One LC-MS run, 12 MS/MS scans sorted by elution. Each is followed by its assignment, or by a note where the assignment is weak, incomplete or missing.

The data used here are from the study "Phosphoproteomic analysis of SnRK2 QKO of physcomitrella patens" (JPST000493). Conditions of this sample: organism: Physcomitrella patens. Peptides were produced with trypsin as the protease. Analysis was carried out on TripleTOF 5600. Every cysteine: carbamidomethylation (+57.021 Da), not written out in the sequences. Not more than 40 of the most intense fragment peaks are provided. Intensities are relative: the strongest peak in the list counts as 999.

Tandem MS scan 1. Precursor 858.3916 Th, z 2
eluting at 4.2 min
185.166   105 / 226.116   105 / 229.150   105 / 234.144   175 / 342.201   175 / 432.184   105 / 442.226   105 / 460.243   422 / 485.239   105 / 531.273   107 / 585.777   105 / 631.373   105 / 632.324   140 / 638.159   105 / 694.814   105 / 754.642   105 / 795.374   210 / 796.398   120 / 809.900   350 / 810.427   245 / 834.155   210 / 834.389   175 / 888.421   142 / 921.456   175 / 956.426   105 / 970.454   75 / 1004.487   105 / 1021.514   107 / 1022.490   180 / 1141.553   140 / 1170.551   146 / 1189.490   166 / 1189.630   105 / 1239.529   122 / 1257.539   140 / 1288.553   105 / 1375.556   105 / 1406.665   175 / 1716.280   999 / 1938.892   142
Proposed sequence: VLESVS(ph)PEYTAPESK [leaning] or VLES(ph)VSPEYTAPESK [doubtful]
Too few site-determining ions to place the modification firmly.
Neutral mass: 1714.769 Da
Assignments (first sequence):
a2: 185.166
y2: 234.144
b3: 342.201
y4-H2O: 442.226
y4: 460.243
y5: 531.273
y6: 632.324
y7: 795.374

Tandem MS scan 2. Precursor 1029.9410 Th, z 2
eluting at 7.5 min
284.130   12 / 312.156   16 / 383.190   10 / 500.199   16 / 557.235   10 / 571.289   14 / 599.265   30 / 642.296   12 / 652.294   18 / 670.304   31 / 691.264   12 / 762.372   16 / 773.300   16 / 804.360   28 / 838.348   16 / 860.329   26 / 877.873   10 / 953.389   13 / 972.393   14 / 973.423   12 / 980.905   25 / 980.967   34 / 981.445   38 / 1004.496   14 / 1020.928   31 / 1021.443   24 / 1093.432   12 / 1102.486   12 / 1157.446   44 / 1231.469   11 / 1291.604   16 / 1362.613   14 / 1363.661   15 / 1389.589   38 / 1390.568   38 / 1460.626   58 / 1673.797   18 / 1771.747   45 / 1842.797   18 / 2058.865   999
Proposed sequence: SEAPDVAGTEELSSES(ph)GSVK [tentative] or SEAPDVAGTEELSSESGS(ph)VK [tentative]
Too few site-determining ions to place the modification firmly.
Neutral mass: 2057.867 Da
Assignments (first sequence):
internal-PDV: 312.156
internal-APDV: 383.190
b5: 500.199
y5: 557.235
b6: 599.265
b7-H2O: 652.294
b7: 670.304
y8-H3PO4: 762.372
y7: 773.300
y8: 860.329
y17-NH3(2+): 877.873
y9: 973.423
p-H3PO4(2+): 980.967
y10-H3PO4: 1004.496
p-H2O(2+): 1020.928
p-NH3(2+): 1021.443
y10: 1102.486
y13-H3PO4: 1291.604
y14-H3PO4: 1362.613
y13: 1389.589
y14: 1460.626
y17-H3PO4: 1673.797
y17: 1771.747
y18: 1842.797
p: 2058.865

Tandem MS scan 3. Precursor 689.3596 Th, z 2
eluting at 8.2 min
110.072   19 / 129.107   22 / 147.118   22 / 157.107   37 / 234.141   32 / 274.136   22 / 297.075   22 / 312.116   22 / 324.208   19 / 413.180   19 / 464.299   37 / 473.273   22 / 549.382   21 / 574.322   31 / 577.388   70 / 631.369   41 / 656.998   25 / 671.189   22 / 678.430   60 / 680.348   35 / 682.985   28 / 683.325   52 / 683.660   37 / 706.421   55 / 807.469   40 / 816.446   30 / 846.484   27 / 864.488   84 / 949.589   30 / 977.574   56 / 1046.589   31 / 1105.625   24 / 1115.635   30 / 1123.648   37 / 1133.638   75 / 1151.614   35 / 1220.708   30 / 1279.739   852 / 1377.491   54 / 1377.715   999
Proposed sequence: RPPILETGLS(ph)SK [leaning] or RPPILETGLSS(ph)K [doubtful]
Too few site-determining ions to place the modification firmly.
Neutral mass: 1376.705 Da
Assignments (first sequence):
y2: 234.141
b4: 464.299
y5-H3PO4: 473.273
a5: 549.382
y6-H3PO4: 574.322
b5: 577.388
a6: 678.430
p-H2O(2+): 680.348
b6: 706.421
b7: 807.469
y8-H3PO4: 816.446
b8-H2O: 846.484
b8: 864.488
b9: 977.574
b10-H3PO4: 1046.589
y11-H3PO4: 1123.648
b11-H3PO4: 1133.638
p: 1377.715

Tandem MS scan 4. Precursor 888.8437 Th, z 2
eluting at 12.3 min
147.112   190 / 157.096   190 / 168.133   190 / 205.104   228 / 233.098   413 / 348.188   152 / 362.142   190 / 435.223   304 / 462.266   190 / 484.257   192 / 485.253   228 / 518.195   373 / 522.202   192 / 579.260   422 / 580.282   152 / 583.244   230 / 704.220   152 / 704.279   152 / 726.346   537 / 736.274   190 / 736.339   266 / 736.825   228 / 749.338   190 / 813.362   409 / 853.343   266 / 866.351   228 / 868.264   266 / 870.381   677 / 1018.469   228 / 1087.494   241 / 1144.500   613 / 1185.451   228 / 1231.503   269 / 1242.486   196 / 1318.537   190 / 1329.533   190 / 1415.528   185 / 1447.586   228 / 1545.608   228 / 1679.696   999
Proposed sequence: TMES(ph)SGSFGSFGSSGGSK [doubtful] or TMESS(ph)GSFGSFGSSGGSK [doubtful] or TMESSGS(ph)FGSFGSSGGSK [doubtful]
Too few site-determining ions to place the modification firmly.
Neutral mass: 1775.673 Da
Assignments (first sequence):
y1: 147.112
a2: 205.104
b2: 233.098
y4: 348.188
b3: 362.142
y5: 435.223
b5-H3PO4: 518.195
y8: 726.346
y9: 813.362
b9-H3PO4: 866.351
y10: 870.381
y13-NH3: 1144.500
y14-NH3: 1231.503
y15: 1415.528

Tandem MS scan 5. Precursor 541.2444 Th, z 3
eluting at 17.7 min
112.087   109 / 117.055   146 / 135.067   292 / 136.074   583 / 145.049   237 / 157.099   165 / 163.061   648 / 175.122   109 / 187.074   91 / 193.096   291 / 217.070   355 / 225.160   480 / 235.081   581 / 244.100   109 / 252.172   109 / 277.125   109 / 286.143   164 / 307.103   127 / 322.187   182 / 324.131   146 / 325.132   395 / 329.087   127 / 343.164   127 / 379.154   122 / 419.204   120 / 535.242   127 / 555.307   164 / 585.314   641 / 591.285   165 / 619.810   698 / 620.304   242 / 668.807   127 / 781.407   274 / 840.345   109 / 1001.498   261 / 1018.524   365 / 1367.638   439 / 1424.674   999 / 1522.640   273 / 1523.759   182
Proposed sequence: VGEGYGYGRPPS(ph)FR [confident]
PTMs: phosphorylation on S12; Formula: C70H101N20O23P; Theoretical neutral mass: 1620.7086 Da; Neutral mass: 1620.711 Da
Assignments:
immonium R-NH3: 112.087
immonium Y: 136.074
b2: 157.099
y1: 175.122
internal-GE: 187.074
b3: 286.143
y2: 322.187
b4: 343.164
p-H2O(3+): 535.242
y5-H3PO4: 585.314
y11-H3PO4(2+): 619.810
y11(2+): 668.807
y9-H3PO4: 1018.524
y12-H3PO4: 1367.638
y13-H3PO4: 1424.674
y13: 1522.640

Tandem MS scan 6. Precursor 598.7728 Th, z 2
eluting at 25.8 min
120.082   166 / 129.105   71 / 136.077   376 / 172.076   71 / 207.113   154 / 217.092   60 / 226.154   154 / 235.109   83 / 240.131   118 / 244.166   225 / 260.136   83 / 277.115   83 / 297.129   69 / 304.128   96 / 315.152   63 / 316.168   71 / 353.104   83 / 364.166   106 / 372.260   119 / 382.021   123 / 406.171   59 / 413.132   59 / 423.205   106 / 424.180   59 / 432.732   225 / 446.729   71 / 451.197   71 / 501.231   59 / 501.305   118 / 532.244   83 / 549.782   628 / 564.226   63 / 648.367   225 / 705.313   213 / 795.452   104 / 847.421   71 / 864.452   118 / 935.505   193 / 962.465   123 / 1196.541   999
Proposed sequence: YAS(ph)FFEKPK [confident]
PTMs: phosphorylation on S3; Formula: C55H78N11O17P; Theoretical neutral mass: 1195.5315 Da; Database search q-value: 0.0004; Neutral mass: 1195.531 Da
Assignments:
immonium F: 120.082
immonium Y: 136.077
a2: 207.113
y2-H2O: 226.154
b2: 235.109
y2: 244.166
b3-H3PO4: 304.128
y3: 372.260
y7-H3PO4(2+): 432.732
b4-H3PO4: 451.197
y4: 501.305
p-H3PO4(2+): 549.782
y5: 648.367
y6: 795.452
y7-H3PO4: 864.452
y8-H3PO4: 935.505
p: 1196.541

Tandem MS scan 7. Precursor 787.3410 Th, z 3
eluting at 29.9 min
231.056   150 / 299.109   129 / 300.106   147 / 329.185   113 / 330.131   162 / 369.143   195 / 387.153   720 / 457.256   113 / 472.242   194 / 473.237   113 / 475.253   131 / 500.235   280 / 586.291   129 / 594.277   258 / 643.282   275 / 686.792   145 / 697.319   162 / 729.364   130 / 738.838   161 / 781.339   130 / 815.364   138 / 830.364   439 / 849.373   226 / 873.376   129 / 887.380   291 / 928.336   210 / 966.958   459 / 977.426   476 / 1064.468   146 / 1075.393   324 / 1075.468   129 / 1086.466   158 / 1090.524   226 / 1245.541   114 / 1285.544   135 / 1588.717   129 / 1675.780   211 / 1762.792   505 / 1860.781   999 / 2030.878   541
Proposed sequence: DDVGISSGS(ph)GTRGELGDMAEQAK [tentative] or DDVGISSGSGT(ph)RGELGDMAEQAK [doubtful] or DDVGISS(ph)GSGTRGELGDMAEQAK [doubtful]
Too few site-determining ions to place the modification firmly.
Neutral mass: 2359.001 Da
Assignments (first sequence):
y3-NH3: 329.185
b3: 330.131
b4-H2O: 369.143
b4: 387.153
a5: 472.242
y4: 475.253
b5: 500.235
p-H2O(3+): 781.339
y15(2+): 815.364
y8: 849.373
y17(2+): 887.380
y20-H3PO4(2+): 966.958
y17-H3PO4: 1675.780
y18-H3PO4: 1762.792
y18: 1860.781
y20: 2030.878

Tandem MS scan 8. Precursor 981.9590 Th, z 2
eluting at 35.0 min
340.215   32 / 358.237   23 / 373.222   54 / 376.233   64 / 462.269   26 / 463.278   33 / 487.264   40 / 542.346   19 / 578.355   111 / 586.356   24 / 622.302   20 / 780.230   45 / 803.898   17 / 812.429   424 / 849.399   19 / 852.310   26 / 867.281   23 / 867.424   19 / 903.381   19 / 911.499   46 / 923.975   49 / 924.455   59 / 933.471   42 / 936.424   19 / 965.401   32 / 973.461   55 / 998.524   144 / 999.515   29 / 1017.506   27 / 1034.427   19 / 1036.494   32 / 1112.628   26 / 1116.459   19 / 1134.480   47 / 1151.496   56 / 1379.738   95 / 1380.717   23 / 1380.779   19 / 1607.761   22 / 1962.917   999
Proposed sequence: VSETS(ph)PGNLSVPEVNPTR [leaning] or VSET(ph)SPGNLSVPEVNPTR [doubtful] or VS(ph)ETSPGNLSVPEVNPTR [doubtful]
Too few site-determining ions to place the modification firmly.
Neutral mass: 1961.903 Da
Assignments (first sequence):
y3: 373.222
y4: 487.264
y7: 812.429
b8: 852.310
b9-H3PO4: 867.424
y8: 911.499
b9: 965.401
p-NH3(2+): 973.461
y9: 998.524
b10-H2O: 1034.427
b11-NH3: 1134.480
b11: 1151.496
y13: 1379.738
p: 1962.917

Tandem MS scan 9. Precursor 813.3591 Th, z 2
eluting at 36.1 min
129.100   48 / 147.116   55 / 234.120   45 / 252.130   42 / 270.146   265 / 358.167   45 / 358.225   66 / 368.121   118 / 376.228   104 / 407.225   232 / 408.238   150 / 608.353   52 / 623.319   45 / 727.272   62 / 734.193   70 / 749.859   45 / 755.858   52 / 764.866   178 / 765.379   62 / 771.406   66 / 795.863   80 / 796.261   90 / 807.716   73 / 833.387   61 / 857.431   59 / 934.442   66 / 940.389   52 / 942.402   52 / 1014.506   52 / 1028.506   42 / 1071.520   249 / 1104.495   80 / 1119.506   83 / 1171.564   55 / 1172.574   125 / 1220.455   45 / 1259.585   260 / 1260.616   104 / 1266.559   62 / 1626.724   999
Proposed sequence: S(ph)SLSTGGDAYSLPYK [tentative] or SS(ph)LSTGGDAYSLPYK [doubtful]
Too few site-determining ions to place the modification firmly.
Neutral mass: 1624.704 Da
Assignments (first sequence):
b3-H3PO4: 270.146
b3: 368.121
y3: 407.225
y11: 1171.564

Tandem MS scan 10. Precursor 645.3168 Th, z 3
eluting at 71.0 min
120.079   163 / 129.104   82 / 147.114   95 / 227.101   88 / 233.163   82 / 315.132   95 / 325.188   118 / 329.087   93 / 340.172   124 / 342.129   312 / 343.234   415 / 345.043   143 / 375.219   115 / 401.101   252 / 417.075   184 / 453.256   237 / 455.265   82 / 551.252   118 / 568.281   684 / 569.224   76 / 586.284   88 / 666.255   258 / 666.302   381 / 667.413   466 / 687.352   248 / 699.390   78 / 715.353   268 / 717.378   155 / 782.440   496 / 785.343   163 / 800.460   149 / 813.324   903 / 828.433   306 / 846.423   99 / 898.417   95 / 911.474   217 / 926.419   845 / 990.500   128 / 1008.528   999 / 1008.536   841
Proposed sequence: RNS(ph)IDFLPEDPVQPVK [confident]
PTMs: phosphorylation on S3; Formula: C83H133N22O29P; Theoretical neutral mass: 1932.9346 Da; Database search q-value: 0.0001; Neutral mass: 1932.929 Da
Assignments:
immonium F: 120.079
y1: 147.114
internal-PE: 227.101
internal-PVQ: 325.188
b3-H3PO4: 340.172
internal-PED: 342.129
y3: 343.234
b4-H3PO4: 453.256
b5-H3PO4: 568.281
b5: 666.255
y6: 667.413
b6-H3PO4: 715.353
y7: 782.440
b6: 813.324
b7-H3PO4: 828.433
a7: 898.417
y8: 911.474
b7: 926.419
y9: 1008.536

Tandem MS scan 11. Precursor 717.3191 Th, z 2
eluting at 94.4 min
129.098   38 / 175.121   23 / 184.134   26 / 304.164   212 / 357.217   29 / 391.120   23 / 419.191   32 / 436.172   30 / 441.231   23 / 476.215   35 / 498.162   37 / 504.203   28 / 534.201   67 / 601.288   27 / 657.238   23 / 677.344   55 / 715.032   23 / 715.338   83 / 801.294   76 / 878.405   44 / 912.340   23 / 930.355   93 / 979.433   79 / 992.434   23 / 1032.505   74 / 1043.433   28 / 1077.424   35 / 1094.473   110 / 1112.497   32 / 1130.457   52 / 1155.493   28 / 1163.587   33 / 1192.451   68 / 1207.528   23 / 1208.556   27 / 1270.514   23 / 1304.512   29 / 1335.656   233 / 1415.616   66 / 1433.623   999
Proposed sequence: KIDTYNS(ph)LDER [confident]
PTMs: phosphorylation on S7; Formula: C57H93N16O25P; Theoretical neutral mass: 1432.6235 Da; Neutral mass: 1432.624 Da
Assignments:
y1: 175.121
y2: 304.164
b3: 357.217
y3: 419.191
b4-NH3: 441.231
y5-H3PO4: 601.288
y6-H3PO4: 715.338
y7-H3PO4: 878.405
y8-H3PO4: 979.433
b9-H3PO4: 1032.505
y8: 1077.424
y9-H3PO4: 1094.473
b9: 1130.457
y9: 1192.451

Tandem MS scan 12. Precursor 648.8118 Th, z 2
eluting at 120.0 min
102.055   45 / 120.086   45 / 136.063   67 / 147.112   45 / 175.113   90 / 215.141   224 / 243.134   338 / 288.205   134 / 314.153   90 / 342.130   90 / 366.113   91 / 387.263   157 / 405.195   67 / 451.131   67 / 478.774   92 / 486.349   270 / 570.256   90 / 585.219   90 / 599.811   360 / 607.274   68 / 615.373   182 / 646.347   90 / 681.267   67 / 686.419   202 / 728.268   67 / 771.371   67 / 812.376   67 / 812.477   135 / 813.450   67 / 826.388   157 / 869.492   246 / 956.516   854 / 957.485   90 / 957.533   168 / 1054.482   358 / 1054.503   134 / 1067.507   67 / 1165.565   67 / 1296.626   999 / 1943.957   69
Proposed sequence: LESGGS(ph)AEVVLR [confident]
PTMs: phosphorylation on S6; Formula: C51H90N15O22P; Theoretical neutral mass: 1295.6122 Da; Neutral mass: 1295.609 Da
Assignments:
immonium E: 102.055
a2: 215.141
b2: 243.134
y2: 288.205
y4: 486.349
y5: 615.373
y6: 686.419
b9-H3PO4: 812.376
y8-H3PO4: 812.477
y9-H3PO4: 869.492
y10-H3PO4: 956.516
y10: 1054.503
p: 1296.626